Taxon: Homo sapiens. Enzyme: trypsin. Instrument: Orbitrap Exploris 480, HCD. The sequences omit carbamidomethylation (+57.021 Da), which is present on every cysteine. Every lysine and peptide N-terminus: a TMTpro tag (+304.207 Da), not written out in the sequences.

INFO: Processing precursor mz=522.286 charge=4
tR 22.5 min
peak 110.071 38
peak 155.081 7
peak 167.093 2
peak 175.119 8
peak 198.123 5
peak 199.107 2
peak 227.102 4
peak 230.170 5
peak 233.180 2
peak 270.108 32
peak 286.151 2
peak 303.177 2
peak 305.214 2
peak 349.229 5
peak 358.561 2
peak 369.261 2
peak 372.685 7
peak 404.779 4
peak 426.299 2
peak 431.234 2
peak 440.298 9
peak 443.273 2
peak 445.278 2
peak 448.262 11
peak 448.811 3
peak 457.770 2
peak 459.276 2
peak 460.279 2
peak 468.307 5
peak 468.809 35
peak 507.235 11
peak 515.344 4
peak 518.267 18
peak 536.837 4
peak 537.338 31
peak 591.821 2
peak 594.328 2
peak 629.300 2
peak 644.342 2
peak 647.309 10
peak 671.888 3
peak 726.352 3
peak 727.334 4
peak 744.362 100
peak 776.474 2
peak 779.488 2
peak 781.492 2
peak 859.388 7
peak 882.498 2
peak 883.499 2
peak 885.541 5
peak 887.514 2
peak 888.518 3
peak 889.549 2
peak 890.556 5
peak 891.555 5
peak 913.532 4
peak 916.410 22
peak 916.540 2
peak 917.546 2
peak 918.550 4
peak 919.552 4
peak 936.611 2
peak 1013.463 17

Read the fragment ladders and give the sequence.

Precursor m/z 522.286, charge 4+, neutral mass 2085.115 Da.

y-ion ladder, read starting at the C-terminus, from H2O plus a proton (19.018):
y1 175.119: +156.101 = R
y2 303.177: +128.058 = Q
y3 431.234: +128.057 = Q
y4 518.267: +87.033 = S
y5 647.309: +129.042 = E
y6 744.362: +97.053 = P
y7 859.388: +115.026 = D
y8 916.410: +57.022 = G
y9 1013.463: +97.053 = P
Between the last y ion and the whole peptide (MH+): 1072.66 = unidentified residues

From these steps alone: [gap 1072.66]PGDPESQQR.

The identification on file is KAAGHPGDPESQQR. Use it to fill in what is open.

[TMTpro]-K[TMTpro]AAGH weighs 1072.664, for the gap of 1072.66.
Total: 2085.121 Da calculated, 2085.115 Da from the precursor.

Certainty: 99%
Matched peaks: 110.071 is imm(H) | 155.081 is int. PG | 175.119 is y1 | 199.107 is int. PE-CO | 227.102 is int. PE | 270.108 is int. PGD | 286.151 is y2-NH3 | 303.177 is y2 | 305.214 is whole tag | 358.561 is b5 3+ | 369.261 is b1 2+ | 372.685 is y6 2+ | 404.779 is b2 2+ | 431.234 is y3 | 440.298 is b3 2+ | 448.262 is b8 3+ | 468.809 is b4 2+ | 507.235 is y9 2+ | 518.267 is y4 | 537.338 is b5 2+ | 629.300 is y5-H2O | 647.309 is y5 | 671.888 is b8 2+ | 726.352 is y6-H2O | 727.334 is y6-NH3 | 744.362 is y6 | 859.388 is y7 | 916.410 is y8 | 936.611 is b4 | 1013.463 is y9